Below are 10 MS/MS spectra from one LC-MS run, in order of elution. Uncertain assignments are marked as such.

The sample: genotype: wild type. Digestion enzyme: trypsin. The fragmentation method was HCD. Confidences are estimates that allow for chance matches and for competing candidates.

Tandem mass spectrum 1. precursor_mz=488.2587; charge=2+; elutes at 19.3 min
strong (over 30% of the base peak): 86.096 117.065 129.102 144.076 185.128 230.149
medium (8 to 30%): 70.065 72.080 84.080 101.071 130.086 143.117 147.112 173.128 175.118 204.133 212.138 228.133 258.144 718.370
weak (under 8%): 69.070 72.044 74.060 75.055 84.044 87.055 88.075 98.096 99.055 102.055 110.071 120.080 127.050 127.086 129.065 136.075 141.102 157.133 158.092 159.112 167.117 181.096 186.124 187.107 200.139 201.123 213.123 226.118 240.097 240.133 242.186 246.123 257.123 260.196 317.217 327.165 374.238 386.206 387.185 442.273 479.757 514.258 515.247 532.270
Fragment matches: none
First choice: no reliable match

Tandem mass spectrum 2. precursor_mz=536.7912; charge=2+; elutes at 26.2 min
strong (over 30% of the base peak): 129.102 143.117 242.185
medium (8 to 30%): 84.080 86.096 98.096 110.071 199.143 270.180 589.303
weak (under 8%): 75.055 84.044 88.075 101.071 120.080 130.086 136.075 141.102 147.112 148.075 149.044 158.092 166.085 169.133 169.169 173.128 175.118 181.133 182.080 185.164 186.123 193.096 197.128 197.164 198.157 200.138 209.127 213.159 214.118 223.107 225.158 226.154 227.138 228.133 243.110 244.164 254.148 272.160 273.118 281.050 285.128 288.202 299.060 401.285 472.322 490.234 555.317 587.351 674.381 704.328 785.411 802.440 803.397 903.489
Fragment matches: {"immonium L/I": 86.096, "a1": 129.102, "y1-NH3": 158.092, "y1": 175.118, "int LV-CO": 185.164, "int LV": 213.159, "a2": 242.185, "b2": 270.180, "y4": 490.234, "y5": 589.303, "y6": 704.328, "y7": 803.397}
First choice: (cam)-VLVDVSNNR (medium, 70%)

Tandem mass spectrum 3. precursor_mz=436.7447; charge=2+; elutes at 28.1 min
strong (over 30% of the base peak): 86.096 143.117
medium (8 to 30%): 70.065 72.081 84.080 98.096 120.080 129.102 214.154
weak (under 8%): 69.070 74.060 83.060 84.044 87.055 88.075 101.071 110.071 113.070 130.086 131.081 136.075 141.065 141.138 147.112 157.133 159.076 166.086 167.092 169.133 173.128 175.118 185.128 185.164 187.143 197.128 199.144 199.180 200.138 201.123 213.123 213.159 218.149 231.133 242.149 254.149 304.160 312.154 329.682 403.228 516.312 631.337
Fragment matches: {"immonium V": 72.081, "immonium E-H2O": 84.044, "immonium L/I": 86.096, "a1": 143.117, "y1": 175.118, "int LV-CO": 185.164, "int LV": 213.159, "a2": 214.154, "b2": 242.149, "y2": 304.160, "y3": 403.228, "y4": 516.312, "y5": 631.337}
First choice: (cam)-LADLVER (medium, 65%)

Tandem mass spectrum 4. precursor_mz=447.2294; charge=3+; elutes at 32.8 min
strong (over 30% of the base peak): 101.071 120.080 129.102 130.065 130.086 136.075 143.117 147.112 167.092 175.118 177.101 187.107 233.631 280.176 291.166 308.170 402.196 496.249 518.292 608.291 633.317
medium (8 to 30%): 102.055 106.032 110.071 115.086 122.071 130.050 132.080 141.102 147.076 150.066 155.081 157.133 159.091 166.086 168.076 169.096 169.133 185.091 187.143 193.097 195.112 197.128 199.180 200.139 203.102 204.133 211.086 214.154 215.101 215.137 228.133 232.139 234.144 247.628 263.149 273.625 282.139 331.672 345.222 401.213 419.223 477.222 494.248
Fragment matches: {"immonium Q": 101.071, "immonium H": 110.071, "y1-H2O": 129.102, "y1-NH3": 130.086, "y1": 147.112, "immonium W": 159.091, "a1": 167.092, "y2": 234.144, "b3²⁺": 247.628, "a2": 280.176, "y3": 291.166, "b2": 308.170, "y4-H2O": 401.213, "y4-NH3": 402.196, "y4": 419.223, "b3": 494.248, "y5": 518.292, "b4": 608.291, "y6": 633.317}
First choice: (cam)-HLWNVDVQGSK (low, 60%); or H(cam)LWNVDVQGSK (very low, 10%)

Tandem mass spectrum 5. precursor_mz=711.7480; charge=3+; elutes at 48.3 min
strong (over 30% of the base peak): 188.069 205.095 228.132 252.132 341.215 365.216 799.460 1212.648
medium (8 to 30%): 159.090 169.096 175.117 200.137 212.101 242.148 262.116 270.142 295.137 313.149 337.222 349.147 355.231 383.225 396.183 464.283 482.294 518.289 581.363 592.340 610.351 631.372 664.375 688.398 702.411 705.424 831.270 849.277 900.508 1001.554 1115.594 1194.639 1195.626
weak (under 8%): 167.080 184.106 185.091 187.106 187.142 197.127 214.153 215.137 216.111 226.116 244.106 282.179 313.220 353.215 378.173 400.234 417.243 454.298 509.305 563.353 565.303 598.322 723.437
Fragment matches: {"int PA": 169.096, "y1": 175.117, "int PN-CO": 184.106, "int TI-CO": 187.142, "int VP": 197.127, "a2": 200.137, "int PN": 212.101, "int TI": 215.137, "b2": 228.132, "int PAT-H2O": 252.132, "int PAT": 270.142, "int IPA": 282.179, "int PNT-H2O": 295.137, "int PNT": 313.149, "a3": 313.220, "b3": 341.215, "int IPAT": 383.225, "y7²⁺": 400.234, "y3": 417.243, "int PATIV": 482.294, "b5": 509.305, "y4": 518.289, "int PATIVV": 581.363, "b6-H2O": 592.340, "b6": 610.351, "y5": 631.372, "y6": 702.411, "b7-H2O": 705.424, "b7": 723.437, "y7": 799.460, "y8": 900.508, "y9": 1001.554, "y10": 1115.594, "y11-H2O": 1194.639, "y11-NH3": 1195.626, "y11": 1212.648}
First choice: (cam)-LGIPATIVVPNTTPALTIER (medium, 75%)

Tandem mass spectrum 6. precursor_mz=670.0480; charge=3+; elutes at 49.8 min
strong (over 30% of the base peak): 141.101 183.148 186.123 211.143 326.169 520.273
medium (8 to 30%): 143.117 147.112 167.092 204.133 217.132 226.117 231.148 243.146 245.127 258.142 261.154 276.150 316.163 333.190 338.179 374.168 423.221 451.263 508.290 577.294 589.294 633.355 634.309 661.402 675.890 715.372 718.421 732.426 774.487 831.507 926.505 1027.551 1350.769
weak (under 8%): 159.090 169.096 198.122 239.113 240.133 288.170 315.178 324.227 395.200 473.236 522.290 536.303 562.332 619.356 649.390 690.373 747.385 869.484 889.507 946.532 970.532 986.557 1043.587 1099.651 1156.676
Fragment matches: {"y1": 147.112, "y2-H2O": 258.142, "y2": 276.150, "y3": 423.221, "y4": 520.273, "y5": 633.355, "y6": 732.426, "y7": 869.484, "y8": 970.532}
First choice: K(glut)FPLDPLITHVLPFEK (fairly high, 90%)

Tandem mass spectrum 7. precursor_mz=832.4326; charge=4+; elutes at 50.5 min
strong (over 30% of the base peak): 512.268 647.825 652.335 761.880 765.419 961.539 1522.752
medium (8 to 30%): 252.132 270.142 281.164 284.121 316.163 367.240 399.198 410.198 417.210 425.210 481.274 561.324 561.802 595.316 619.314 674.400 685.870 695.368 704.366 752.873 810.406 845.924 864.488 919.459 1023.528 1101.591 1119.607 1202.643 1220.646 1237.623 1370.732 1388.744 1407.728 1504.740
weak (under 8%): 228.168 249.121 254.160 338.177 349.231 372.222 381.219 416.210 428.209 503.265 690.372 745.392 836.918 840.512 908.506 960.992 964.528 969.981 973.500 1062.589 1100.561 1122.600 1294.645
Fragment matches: {"int FT": 249.121, "int TPA-H2O": 252.132, "b2": 254.160, "int TPA": 270.142, "b4²⁺": 281.164, "int DPA": 284.121, "int PAF": 316.163, "y2": 338.177, "b3-H2O": 349.231, "b3": 367.240, "b6²⁺": 381.219, "int PAFT": 417.210, "y3": 425.210, "int PATGT": 428.209, "y9²⁺": 481.274, "b8-H2O²⁺": 503.265, "b8²⁺": 512.268, "b4": 561.324, "b9²⁺": 561.802, "y5": 595.316, "b10²⁺": 619.314, "b11²⁺": 647.825, "y6": 652.335, "b5": 674.400, "y14-H2O²⁺": 685.870, "b12-H2O²⁺": 695.368, "b12²⁺": 704.366, "y15²⁺": 745.392, "b13-H2O²⁺": 752.873, "b13²⁺": 761.880, "y7": 765.419, "b14²⁺": 810.406, "b15-H2O²⁺": 836.918, "b15²⁺": 845.924, "y8": 864.488, "b7": 908.506, "b16²⁺": 919.459, "y9": 961.539, "b17²⁺": 969.981, "b8": 1023.528, "y10": 1062.589, "y11-H2O": 1101.591, "y11": 1119.607, "b9": 1122.600, "y12-H2O": 1202.643, "y12": 1220.646, "b10": 1237.623, "b11": 1294.645, "y14-H2O": 1370.732, "y14": 1388.744, "b12": 1407.728, "b13-H2O": 1504.740, "b13": 1522.752}
First choice: RPIH(cam)LSFDVDGLDPAFTPATGTPVLGGLSYR (medium, 65%); or (cam)-RPIHLSFDVDGLDPAFTPATGTPVLGGLSYR (very low, 20%)

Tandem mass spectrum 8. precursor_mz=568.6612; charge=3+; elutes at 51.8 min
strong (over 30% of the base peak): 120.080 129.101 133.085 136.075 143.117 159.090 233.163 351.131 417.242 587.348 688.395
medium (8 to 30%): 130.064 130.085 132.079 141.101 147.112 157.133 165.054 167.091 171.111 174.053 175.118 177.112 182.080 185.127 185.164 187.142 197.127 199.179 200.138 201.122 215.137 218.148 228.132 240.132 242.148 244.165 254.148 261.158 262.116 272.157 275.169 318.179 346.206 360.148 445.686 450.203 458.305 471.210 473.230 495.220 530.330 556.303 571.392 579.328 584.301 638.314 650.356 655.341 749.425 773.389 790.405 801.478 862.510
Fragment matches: {"immonium F": 120.080, "y1-H2O": 129.101, "y1-NH3": 130.085, "y1": 147.112, "y2-H2O": 200.138, "y2-NH3": 201.122, "y2": 218.148, "a2": 233.163, "int GLA": 242.148, "int ITG-H2O": 254.148, "b2": 261.158, "int ITG": 272.157, "y3": 275.169, "b3": 318.179, "y4": 346.206, "int STGN": 360.148, "y5": 417.242, "y6": 530.330, "y7": 587.348, "y8": 688.395, "b8": 790.405, "y9": 801.478}
First choice: LFGISTGNIITGLAAGAK (high, 99%)
Termini: one end was not made by the enzyme

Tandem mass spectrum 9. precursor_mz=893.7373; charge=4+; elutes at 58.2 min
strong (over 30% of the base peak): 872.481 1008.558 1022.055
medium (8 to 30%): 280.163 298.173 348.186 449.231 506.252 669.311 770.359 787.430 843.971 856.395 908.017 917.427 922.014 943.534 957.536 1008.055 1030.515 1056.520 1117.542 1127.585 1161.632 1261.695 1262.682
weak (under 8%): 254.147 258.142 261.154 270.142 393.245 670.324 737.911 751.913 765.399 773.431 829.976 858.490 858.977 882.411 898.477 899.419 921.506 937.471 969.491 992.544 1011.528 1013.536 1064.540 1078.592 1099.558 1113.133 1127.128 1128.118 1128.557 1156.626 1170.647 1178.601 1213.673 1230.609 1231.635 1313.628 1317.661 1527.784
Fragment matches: {"y2": 261.154, "int PLS-H2O": 280.163, "int PLS": 298.173, "y3": 348.186, "y4": 449.231, "y5": 506.252, "y6": 669.311, "b13²⁺": 751.913, "y7": 770.359, "b14²⁺": 787.430, "b15²⁺": 843.971, "b16²⁺": 872.481, "y8-H2O": 899.419, "y8": 917.427, "b17²⁺": 922.014, "b18²⁺": 957.536, "b9-NH3": 1008.558, "b19-NH3²⁺": 1013.536, "b19²⁺": 1022.055, "y9": 1030.515, "y10": 1117.542, "b21²⁺": 1127.128, "b22-H2O²⁺": 1161.632, "b22²⁺": 1170.647, "b24-H2O²⁺": 1261.695, "y12": 1317.661, "y14": 1527.784}
First choice: AGLC(cam)RRVLVQVSYAIGVAEPLSISIFTYGTSNK isolated at M+2 (high, 99%)

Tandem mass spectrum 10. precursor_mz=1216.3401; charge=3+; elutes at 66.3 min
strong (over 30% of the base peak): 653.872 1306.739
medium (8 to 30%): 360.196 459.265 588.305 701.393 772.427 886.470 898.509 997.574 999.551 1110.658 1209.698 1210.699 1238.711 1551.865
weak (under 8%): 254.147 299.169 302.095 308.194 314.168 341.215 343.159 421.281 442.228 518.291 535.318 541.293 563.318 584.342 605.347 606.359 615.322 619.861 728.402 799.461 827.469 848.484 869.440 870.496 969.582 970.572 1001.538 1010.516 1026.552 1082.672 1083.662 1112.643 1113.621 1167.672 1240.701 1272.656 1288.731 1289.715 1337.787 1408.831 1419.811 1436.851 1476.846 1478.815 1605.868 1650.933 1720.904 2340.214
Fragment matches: {"int LNA": 299.169, "int DEG": 302.095, "int LPP": 308.194, "int VVD": 314.168, "int ILN": 341.215, "int DVQ": 343.159, "y3": 360.196, "int LPPI": 421.281, "int VDVQ": 442.228, "y4": 459.265, "int PPILN": 535.318, "b13²⁺": 584.342, "y5": 588.305, "y11²⁺": 605.347, "int PPILNA": 606.359, "b7": 615.322, "b14²⁺": 619.861, "y12²⁺": 653.872, "y6": 701.393, "b8": 728.402, "y7": 772.427, "b9": 827.469, "y8-NH3": 869.440, "y8": 886.470, "b10": 898.509, "a11": 969.582, "b11": 997.574, "y9": 999.551, "b12": 1110.658, "y10": 1112.643, "b13": 1167.672, "y11": 1209.698, "y11 iso1": 1210.699, "b14": 1238.711, "y12-H2O": 1288.731, "y12-NH3": 1289.715, "y12": 1306.739, "b15": 1337.787, "y13": 1419.811, "b16": 1436.851, "y14": 1476.846, "b17": 1551.865, "y15": 1605.868, "b18": 1650.933, "y16": 1720.904, "b24": 2340.214}
First choice: AGATTGRIVAVIGAVVDVQFDEGLPPILNALEVQGR isolated at M+1 (low, 55%); or AGTATGRIVAVIGAVVDVQFDEGLPPILNALEVQGR isolated at M+1 (very low, 35%)